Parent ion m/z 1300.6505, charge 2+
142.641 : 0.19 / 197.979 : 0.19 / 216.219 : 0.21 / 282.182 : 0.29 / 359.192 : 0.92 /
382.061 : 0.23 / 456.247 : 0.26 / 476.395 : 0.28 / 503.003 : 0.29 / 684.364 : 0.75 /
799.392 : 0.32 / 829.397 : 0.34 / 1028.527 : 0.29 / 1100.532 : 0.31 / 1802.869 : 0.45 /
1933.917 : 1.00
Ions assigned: {"359.192": "y3", "684.364": "y6", "799.392": "b8", "1802.869": "b18", "282.182": "PIA internal"}
Proposed peptide: GETPIAVMGEFANLATSLNPLDPDK (prob. 60%); another sequence or form (prob. 40%)
Observed mass: 2599.286 Da

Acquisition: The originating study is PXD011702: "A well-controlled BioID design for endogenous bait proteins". The sample comes from Homo sapiens. The sample: strain: HCT116; material: cells; treatment: doxorubicin and biotin; dose: doxorubicin 1 µM; biotin 50 µM; time: 24 h; medium: McCoy's 5A with dialyzed FBS; extract: streptavidin enrichment of biotinylated proteins. Proteins were cut into peptides with trypsin. The measurements were made on Q Exactive. Multiply charged fragments may be listed at their singly charged m/z, since the data were charge-deconvoluted.